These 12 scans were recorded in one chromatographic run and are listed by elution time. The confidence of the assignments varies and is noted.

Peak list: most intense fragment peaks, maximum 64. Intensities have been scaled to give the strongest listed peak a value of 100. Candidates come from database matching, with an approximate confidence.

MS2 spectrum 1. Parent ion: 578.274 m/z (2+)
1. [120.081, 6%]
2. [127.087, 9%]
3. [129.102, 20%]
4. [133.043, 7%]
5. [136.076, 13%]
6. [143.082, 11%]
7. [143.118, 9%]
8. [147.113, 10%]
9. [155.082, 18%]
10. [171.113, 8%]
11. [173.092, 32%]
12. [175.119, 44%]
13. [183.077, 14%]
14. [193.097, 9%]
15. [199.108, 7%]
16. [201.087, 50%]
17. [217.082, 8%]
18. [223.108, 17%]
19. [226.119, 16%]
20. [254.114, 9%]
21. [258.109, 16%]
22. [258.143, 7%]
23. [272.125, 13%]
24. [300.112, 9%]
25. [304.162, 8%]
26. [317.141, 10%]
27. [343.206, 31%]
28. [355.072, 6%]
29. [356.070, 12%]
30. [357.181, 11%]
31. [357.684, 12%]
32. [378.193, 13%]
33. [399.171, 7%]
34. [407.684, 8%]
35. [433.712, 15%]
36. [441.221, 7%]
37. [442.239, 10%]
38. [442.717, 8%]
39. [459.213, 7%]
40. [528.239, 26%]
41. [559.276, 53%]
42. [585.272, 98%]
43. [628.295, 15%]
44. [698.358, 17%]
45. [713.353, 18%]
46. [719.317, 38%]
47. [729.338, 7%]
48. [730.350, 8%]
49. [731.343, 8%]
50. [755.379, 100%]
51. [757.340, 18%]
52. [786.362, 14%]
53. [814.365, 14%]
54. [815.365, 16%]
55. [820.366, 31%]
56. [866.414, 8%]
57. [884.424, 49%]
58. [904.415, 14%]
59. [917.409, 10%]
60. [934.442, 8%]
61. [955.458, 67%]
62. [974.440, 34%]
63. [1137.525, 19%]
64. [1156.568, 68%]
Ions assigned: -
Shortlist: not identified

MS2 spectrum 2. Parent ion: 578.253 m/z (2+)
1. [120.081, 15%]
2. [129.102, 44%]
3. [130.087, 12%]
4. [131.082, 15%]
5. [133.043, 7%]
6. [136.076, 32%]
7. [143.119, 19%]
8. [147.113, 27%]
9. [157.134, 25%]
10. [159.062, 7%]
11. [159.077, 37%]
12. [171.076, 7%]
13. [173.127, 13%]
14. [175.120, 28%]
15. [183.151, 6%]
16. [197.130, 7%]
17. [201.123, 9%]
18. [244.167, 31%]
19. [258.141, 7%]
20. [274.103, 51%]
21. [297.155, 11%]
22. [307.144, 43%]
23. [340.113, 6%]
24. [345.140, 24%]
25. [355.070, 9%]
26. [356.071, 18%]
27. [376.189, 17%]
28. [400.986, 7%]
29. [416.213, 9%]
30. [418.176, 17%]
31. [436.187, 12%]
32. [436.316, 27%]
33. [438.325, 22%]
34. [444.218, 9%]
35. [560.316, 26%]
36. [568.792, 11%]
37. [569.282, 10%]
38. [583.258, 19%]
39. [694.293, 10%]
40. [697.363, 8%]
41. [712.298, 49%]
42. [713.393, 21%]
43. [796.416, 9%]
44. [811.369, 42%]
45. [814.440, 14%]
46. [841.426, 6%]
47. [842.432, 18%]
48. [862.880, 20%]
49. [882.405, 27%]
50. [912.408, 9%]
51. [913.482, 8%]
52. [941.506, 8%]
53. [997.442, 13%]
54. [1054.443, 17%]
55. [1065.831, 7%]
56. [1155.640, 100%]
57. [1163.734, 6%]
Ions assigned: immonium F (120.081), y1-H2O (129.102), y1-NH3 (130.087), a2 (131.082), immonium C(cam) (133.043), y1 (147.113), b2 (159.077), b3 (274.103), y2 (307.144), b4 (345.140), internal VEF (376.189), y3-H2O (418.176), y3 (436.187), y4 (583.258), y5-H2O (694.293), y5 (712.298), y6 (811.369), y7 (882.405), y8 (997.442), y9 (1054.443)
Shortlist:
  TGDAVEFQ(deam)C(cam)K (99%)
Formula: C48H74N12O19S | Intensity explained: 46% | Bonds covered: 9 of 9 | Protein match: Complement factor H-related protein 5 (CFHR5, Q9BXR6) | Stretches of unproven order: none

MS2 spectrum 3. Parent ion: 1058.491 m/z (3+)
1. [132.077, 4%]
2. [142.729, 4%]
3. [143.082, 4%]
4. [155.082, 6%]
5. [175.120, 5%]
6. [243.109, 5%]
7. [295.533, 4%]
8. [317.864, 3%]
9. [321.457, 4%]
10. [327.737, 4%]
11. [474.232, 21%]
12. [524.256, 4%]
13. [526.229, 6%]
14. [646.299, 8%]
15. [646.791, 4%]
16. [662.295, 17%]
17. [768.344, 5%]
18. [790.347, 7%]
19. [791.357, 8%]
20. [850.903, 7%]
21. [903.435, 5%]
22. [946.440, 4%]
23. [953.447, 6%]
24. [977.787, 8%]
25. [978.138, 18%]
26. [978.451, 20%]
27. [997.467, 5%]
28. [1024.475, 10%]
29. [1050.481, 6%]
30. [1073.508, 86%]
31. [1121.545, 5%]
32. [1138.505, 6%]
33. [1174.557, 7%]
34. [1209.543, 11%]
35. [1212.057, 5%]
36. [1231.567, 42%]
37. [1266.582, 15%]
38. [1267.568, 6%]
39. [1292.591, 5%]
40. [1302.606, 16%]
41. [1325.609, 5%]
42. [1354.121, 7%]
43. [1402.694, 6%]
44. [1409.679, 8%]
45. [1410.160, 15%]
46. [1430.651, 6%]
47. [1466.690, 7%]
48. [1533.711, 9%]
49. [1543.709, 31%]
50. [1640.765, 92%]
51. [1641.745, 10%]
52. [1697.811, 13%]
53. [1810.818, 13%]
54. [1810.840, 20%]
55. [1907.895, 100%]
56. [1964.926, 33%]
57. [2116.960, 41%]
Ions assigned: internal AA (143.082), internal GP (155.082), y1 (175.120), b4 (243.109), y4 (474.232), b7 (526.229), y6 (662.295), y7 (790.347), y8 (903.435), y10 (1073.508), b14 (1138.505), y11 (1174.557), b15 (1209.543), y12 (1231.567), b16 (1266.582), y13 (1302.606), y31^2 (1409.679), y15 (1430.651), b19 (1533.711), y16 (1543.709), y17 (1640.765), y18 (1697.811), y19 (1810.840), y20 (1907.895), y21 (1964.926)
Shortlist:
  GGAGP(ox)P(ox)GP(ox)EGGKGAAGPP(ox)GPP(ox)GAAGTP(ox)GLQGMP(ox)GER (70%)

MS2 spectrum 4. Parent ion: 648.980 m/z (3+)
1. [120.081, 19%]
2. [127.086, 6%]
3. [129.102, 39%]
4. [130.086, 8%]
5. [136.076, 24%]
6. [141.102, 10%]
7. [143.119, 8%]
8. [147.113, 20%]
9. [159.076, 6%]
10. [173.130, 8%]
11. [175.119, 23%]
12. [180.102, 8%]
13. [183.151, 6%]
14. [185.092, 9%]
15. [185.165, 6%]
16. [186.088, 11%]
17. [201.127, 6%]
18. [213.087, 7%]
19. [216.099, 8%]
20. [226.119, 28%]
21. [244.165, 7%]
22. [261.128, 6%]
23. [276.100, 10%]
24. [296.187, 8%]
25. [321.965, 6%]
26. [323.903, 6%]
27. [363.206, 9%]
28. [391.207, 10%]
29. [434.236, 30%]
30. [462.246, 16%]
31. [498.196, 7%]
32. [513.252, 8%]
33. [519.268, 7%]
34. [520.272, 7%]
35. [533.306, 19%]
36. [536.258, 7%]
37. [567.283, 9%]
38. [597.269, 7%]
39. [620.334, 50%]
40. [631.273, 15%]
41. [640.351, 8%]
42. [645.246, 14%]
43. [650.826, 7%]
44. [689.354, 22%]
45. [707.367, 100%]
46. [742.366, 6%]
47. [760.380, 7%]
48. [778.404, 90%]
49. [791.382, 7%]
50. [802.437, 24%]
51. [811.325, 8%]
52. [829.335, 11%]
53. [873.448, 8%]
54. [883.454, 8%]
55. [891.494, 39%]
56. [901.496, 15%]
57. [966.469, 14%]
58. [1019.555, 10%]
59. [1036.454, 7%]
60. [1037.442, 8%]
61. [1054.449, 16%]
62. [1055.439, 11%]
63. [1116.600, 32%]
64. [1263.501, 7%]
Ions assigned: internal AS (159.076), y1 (175.119), internal PS (185.092), b2 (186.088), internal SQ (216.099), internal PQ (226.119), y3 (363.206), y4 (434.236), b5-H2O (498.196), y5 (533.306), y6 (620.334), b6 (645.246), y7-H2O (689.354), y7 (707.367), y8 (778.404), b8-H2O (811.325), b8 (829.335), y9 (891.494), y10 (1019.555), b10 (1054.449), y11 (1116.600)
Shortlist:
  ANN(deam)SQEPSPQLASSVASTR (55%)
  ANNSQ(deam)EPSPQLASSVASTR (35%)
  AN(deam)NSQEPSPQLASSVASTR (5%)
Positional isomers that this scan does not fully resolve.
Protein match: PDZ and LIM domain protein 5 (PDLIM5, Q96HC4)

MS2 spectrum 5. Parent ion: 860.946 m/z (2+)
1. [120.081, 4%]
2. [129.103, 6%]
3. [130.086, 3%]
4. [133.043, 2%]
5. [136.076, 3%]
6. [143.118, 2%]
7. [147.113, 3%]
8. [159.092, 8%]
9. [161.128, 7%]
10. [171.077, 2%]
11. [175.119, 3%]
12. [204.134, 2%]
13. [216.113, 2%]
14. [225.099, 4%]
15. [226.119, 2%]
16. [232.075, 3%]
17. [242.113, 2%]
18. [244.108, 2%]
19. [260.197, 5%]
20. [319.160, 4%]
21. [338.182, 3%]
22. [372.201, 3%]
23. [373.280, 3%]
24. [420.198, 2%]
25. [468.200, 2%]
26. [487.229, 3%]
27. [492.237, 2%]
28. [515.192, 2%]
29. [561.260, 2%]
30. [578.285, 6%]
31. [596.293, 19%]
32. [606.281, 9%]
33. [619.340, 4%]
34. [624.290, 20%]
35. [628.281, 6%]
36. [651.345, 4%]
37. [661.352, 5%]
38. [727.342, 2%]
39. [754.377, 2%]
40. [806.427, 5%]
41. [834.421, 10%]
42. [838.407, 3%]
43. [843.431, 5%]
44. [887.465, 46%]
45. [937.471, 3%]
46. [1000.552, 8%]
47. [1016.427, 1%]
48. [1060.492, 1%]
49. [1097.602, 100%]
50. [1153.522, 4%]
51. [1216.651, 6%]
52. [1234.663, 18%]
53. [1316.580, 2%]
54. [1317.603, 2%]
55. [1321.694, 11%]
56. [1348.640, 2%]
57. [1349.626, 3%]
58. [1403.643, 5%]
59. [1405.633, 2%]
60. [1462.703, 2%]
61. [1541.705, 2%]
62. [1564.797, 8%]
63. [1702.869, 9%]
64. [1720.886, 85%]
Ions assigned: -
Shortlist: unknown

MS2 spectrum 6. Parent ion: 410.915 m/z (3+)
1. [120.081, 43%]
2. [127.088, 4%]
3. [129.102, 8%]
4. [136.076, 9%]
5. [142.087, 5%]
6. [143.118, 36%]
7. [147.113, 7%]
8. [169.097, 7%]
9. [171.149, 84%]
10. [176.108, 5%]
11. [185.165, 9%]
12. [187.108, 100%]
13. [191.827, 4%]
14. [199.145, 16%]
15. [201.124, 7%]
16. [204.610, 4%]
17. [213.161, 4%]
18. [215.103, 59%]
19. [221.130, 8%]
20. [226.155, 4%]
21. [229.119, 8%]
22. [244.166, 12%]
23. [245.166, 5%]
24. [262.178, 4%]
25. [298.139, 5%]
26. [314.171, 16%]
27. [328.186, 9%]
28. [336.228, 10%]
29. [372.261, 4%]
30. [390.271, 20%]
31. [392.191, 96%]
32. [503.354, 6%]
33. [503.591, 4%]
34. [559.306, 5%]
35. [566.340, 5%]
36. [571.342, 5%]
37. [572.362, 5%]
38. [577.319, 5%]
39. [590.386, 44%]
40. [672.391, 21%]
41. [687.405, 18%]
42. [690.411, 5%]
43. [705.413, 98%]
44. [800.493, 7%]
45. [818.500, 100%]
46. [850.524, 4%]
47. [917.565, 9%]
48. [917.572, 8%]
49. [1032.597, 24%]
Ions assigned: y1-H2O (143.118), a2 (171.149), internal VL-CO (185.165), internal VD-CO (187.108), b2 (199.145), internal SI (201.124), internal VL (213.161), internal VD (215.103), internal LD (229.119), y2-H2O (244.166), y2 (262.178), b3 (314.171), internal DVL (328.186), y3-H2O (372.261), y3 (390.271), y4 (503.354), y10^2 (566.340), y5 (590.386), y6-H2O (687.405), y6 (705.413), y7-H2O (800.493), y7 (818.500), y8 (917.565), y9 (1032.597)
Shortlist:
  VVDVLDSIKTK(me) (65%)
  VVDVLDSIK(me)TK (15%)
Positional isomers that this scan does not fully resolve.

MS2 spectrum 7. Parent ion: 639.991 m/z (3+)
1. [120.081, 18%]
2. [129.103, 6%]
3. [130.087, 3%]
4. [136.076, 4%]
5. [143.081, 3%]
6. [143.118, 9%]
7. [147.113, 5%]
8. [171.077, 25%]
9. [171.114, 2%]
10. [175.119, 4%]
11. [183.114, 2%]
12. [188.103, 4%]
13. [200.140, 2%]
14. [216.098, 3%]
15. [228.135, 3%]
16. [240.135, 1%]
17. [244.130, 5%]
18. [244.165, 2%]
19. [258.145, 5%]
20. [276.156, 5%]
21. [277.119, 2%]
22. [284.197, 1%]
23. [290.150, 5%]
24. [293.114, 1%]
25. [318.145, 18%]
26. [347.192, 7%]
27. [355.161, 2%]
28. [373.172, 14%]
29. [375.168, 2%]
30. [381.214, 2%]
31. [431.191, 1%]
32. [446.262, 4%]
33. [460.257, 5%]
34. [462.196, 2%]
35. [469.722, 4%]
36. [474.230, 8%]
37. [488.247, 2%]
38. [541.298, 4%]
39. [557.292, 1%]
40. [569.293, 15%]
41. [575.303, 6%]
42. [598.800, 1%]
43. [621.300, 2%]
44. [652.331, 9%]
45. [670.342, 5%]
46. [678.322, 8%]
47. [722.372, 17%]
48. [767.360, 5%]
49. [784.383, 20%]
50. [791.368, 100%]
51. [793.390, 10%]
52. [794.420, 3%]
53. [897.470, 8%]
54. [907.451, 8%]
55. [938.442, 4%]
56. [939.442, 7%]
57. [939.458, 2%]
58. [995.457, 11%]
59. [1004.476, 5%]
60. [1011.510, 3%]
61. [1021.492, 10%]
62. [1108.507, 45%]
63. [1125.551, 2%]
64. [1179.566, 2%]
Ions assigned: immonium F (120.081), y1-H2O (129.103), y1-NH3 (130.087), internal VA-CO (143.118), y1 (147.113), internal VA (171.114), internal TN-CO (188.103), internal NL-CO (200.140), internal TN (216.098), internal NL (228.135), b2-H2O (240.135), b2 (258.145), y2 (276.156), internal FE (277.119), y3 (347.192), b3-H2O (355.161), b3 (373.172), y4 (446.262), internal NAFE (462.196), a5 (541.298), y5-H2O (557.292), b5 (569.293), y5 (575.303), b11^2 (598.800), b6-H2O (652.331), b6 (670.342), y6 (722.372), b7-NH3 (767.360), b7 (784.383), b8 (897.470), y8 (907.451), y9-NH3 (1004.476), b9 (1011.510), y9 (1021.492), b10 (1125.551), b11-NH3 (1179.566)
Shortlist:
  K(me)DDPVTNLNNAFEVAEK (70%)
  KDD(me)PVTNLNNAFEVAEK (15%)
Positional isomers that this scan does not fully resolve.
Protein match: Alpha-actinin-4 (ACTN4, O43707)

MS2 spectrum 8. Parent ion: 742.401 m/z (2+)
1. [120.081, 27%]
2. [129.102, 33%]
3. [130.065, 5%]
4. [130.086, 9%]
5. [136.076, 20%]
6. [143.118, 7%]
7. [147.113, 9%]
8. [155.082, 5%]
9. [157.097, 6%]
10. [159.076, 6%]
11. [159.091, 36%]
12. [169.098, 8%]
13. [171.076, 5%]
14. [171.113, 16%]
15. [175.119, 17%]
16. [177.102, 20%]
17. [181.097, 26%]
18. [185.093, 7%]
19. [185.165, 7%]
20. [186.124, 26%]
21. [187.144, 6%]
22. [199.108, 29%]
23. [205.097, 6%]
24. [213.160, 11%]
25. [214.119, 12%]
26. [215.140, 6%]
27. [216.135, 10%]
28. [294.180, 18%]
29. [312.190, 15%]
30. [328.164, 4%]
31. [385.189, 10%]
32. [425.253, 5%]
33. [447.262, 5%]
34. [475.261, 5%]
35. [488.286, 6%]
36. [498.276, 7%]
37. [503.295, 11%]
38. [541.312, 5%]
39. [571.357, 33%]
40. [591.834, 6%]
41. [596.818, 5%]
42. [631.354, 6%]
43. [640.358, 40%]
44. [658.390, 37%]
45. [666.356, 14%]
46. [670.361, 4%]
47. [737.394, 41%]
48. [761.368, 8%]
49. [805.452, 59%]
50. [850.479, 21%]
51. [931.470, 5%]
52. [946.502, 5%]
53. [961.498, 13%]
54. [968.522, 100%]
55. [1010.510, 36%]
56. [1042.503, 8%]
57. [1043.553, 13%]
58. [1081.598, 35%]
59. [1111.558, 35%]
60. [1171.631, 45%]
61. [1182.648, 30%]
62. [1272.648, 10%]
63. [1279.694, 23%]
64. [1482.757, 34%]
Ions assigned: immonium F (120.081), y1-H2O (129.102), y1-NH3 (130.086), immonium Y (136.076), y1 (147.113), internal SP-CO (157.097), internal PA (169.098), internal PT-CO (171.113), a2 (177.102), internal PT-H2O (181.097), internal SP (185.093), internal TI-CO (187.144), internal PT (199.108), b2 (205.097), internal TI (215.140), internal PTI-H2O (294.180), internal PTI (312.190), b4-H2O (385.189), internal PANK(me) (425.253), b5-H2O (498.276), y9^2 (541.312), y5 (571.357), y10^2 (591.834), y11-H2O^2 (631.354), y11^2 (640.358), y6 (658.390), y7 (805.452), y8 (968.522), b9 (1010.510), y9 (1081.598), y10 (1182.648), y11 (1279.694)
Shortlist:
  GFPTIYFSPANK(me)K (85%)
Formula: C72H106N16O18 | Intensity explained: 61% | Bonds covered: 9 of 12 | Protein match: Protein disulfide-isomerase A3 (PDIA3, P30101) | Stretches of unproven order: G1-F2, A10-K12

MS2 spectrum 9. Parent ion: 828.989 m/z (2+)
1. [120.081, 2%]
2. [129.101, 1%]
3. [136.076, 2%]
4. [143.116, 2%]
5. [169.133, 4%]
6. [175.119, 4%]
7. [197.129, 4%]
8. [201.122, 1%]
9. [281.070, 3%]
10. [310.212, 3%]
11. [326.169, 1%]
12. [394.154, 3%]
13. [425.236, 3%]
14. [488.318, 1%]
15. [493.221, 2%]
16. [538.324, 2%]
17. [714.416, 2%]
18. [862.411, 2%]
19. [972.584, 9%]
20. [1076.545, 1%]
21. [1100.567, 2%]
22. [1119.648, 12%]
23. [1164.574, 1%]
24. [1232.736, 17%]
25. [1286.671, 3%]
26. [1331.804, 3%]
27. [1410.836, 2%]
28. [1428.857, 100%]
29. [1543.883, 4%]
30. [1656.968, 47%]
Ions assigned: immonium F (120.081), internal PV-CO (169.133), y1 (175.119), internal PV (197.129), a2 (201.122), internal PVL (310.212), b3 (326.169), b4 (425.236), y4 (488.318), b5 (538.324), internal PVLFK(me)D (714.416), y8 (972.584), y9 (1119.648), y10 (1232.736), y11 (1331.804), y12-H2O (1410.836), y12 (1428.857), y13 (1543.883), precursor (1656.968)
Shortlist:
  LDPVLFK(me)DQVSILR (70%)
  LDPVLFKD(me)QVSILR (15%)
Positional isomers that this scan does not fully resolve.
Protein match: Exostosin-1 (EXT1, Q16394)

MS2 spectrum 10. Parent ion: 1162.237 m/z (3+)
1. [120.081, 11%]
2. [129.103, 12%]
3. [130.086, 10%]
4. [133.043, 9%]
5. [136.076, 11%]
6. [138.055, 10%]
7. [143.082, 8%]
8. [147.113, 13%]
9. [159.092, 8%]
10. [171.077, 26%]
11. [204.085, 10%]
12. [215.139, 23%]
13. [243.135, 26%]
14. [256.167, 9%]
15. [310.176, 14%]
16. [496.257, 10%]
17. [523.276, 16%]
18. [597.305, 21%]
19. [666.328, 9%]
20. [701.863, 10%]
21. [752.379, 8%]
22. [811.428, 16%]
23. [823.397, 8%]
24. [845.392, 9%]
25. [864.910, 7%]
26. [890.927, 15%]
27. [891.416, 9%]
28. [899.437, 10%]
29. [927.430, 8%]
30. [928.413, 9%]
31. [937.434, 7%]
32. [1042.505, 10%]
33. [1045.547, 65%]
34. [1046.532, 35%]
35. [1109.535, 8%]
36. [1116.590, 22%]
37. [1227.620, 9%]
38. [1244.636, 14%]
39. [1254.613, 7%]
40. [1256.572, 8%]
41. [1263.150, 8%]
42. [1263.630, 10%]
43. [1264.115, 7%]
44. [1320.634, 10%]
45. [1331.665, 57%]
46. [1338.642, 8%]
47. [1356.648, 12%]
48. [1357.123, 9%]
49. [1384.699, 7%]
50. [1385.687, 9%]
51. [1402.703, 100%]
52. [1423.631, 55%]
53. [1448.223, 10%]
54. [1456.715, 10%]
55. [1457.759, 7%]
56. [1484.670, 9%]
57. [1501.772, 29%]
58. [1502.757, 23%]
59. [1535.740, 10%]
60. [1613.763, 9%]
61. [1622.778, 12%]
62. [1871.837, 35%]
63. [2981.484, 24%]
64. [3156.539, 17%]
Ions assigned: y1-H2O (129.103), y1-NH3 (130.086), immonium C(cam) (133.043), immonium Y (136.076), y1 (147.113), immonium W (159.092), a2 (215.139), b2 (243.135), y2 (310.176), y3 (496.257), y8^2 (523.276), y4 (597.305), y11^2 (666.328), y12^2 (701.863), y6 (811.428), b18-NH3^2 (927.430), y8 (1045.547), y9 (1116.590), y10-NH3 (1227.620), y10 (1244.636), y22-NH3^2 (1254.613), y22^2 (1263.150), y11 (1331.665), y12-H2O (1384.699), y12-NH3 (1385.687), y12 (1402.703), y13 (1501.772), y27 (2981.484)
Shortlist:
  IESSSASLANGHTLDLNC(cam)LVASQAPHTITWYK (90%)
Formula: C152H238N42O50S | Intensity explained: 55% | Bonds covered: 14 of 31 | Protein match: Basement membrane-specific heparan sulfate proteoglycan core protein (HSPG2, P98160) | Stretches of unproven order: I1-E2, A6-N10, G11-L19, P25-H26, T27-I28

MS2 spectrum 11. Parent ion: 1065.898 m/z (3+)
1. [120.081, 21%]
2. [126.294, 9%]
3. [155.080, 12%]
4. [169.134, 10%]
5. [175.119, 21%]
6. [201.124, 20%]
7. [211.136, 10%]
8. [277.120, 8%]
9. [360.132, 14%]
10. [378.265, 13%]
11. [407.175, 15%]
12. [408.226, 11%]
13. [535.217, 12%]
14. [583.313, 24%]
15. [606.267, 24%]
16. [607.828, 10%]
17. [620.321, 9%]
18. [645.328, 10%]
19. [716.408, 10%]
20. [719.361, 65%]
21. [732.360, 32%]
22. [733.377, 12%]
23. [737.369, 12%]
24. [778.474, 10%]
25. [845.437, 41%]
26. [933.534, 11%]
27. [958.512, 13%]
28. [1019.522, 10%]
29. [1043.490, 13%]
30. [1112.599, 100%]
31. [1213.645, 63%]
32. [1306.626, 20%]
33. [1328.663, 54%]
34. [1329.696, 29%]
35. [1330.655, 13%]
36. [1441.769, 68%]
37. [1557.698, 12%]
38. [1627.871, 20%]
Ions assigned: immonium F (120.081), internal PG (155.080), y1 (175.119), internal SI (201.124), internal C(cam)AQ (360.132), b3 (407.175), b5 (606.267), y5 (645.328), b6 (719.361), y6 (732.360), y7 (845.437), y8 (958.512), y10 (1112.599), y11 (1213.645), y12 (1328.663), y13 (1441.769), y15 (1627.871)
Shortlist:
  FVC(cam)AQLPNPVLESISVIDTPGILSGEK(fo)QR (40%)

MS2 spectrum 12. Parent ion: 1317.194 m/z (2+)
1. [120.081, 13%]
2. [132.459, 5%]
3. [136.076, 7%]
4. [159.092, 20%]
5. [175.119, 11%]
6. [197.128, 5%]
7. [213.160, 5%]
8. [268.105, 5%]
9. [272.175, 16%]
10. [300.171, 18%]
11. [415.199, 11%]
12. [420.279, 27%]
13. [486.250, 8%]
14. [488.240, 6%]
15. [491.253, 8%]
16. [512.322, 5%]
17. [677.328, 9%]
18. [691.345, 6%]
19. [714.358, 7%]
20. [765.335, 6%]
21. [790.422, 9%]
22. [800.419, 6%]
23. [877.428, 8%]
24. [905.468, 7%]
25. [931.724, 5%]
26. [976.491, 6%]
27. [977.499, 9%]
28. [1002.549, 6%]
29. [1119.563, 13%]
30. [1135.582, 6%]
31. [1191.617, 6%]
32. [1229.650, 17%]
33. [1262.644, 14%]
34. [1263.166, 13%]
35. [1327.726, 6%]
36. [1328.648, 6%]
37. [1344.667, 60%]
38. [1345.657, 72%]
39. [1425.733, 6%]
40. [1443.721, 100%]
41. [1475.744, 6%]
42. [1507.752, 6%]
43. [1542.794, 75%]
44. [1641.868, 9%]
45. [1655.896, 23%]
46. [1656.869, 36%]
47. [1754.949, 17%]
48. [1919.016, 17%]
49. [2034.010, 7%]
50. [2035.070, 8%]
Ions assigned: immonium F (120.081), immonium Y (136.076), immonium W (159.092), y1 (175.119), internal VP (197.128), internal VL (213.160), a2 (272.175), b2 (300.171), internal WLD (415.199), b3 (486.250), y4-NH3 (491.253), b5 (714.358), b6 (877.428), y7 (905.468), b7 (976.491), b7 13C (977.499), y11 (1344.667), y12-H2O (1425.733), y12 (1443.721), y13 (1542.794), y14 (1655.896), y15 (1754.949)
Shortlist:
  WLWLDYVLVVPENVYSFGYLR selected as M+2 (99%)
Formula: C131H183N27O31 | Intensity explained: 57% | Bonds covered: 10 of 20 | Protein match: Laminin subunit alpha-5 (LAMA5, O15230) | Stretches of unproven order: W1-L2, L4-D5, P11-V14, Y15-L20

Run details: Source species: Homo sapiens. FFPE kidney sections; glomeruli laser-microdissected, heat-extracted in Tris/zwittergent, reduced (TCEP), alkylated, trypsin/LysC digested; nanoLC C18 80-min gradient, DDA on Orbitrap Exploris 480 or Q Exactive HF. The sample: material: laser-microdissected glomeruli (FFPE kidney biopsy). Cleavage enzyme: trypsin.